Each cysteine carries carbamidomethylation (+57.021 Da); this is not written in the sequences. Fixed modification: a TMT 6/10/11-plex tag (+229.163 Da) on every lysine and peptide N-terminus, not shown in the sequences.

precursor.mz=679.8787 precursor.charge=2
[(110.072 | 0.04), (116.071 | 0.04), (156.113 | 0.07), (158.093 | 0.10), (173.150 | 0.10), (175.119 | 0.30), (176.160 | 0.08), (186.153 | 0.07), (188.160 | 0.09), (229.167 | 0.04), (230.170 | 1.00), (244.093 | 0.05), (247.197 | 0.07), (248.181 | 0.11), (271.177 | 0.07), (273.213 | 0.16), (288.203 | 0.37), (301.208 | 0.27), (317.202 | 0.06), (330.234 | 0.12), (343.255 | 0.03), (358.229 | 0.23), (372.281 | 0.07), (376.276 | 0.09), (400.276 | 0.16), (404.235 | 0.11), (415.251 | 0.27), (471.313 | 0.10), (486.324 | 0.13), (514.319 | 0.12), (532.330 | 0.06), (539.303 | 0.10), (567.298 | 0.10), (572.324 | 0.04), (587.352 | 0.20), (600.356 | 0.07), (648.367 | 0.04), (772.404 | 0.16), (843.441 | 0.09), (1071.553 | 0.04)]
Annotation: whole tag 230.170; y2 288.203; y1 175.119; b1 301.208; y5 587.352; b6 772.404; b2 400.276; a1 273.213; b3 471.313; y1-NH3 158.093; b7 843.441; a2 372.281; b4 600.356; y2-NH3 271.177; internal-GDA 244.093; b9 1071.553
Call: AVAEGDAVEIR [0.99]
Elemental formula: C55[13C]4H100N15[15N]O20
Calculated mass: 1357.7404 Da
Precursor mass error: +1.8 ppm
Matched intensity: 59%
Bonds covered: 8 of 10
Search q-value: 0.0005
Source protein: peptidylprolyl isomerase (EHUX00137_LOCUS27786, A0A6V2T2B2)
Protein's organism: Emiliania huxleyi
Observed mass: 1357.743 Da
Order not fixed by the main ion series: G5-D6, V8-E9

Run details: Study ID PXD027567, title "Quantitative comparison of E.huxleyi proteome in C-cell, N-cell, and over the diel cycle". Taxonomy: Emiliania huxleyi. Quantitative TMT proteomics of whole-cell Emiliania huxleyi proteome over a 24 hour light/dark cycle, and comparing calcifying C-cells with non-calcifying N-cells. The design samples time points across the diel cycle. The protease here was trypsin. Instrument: Q Exactive HF, HCD.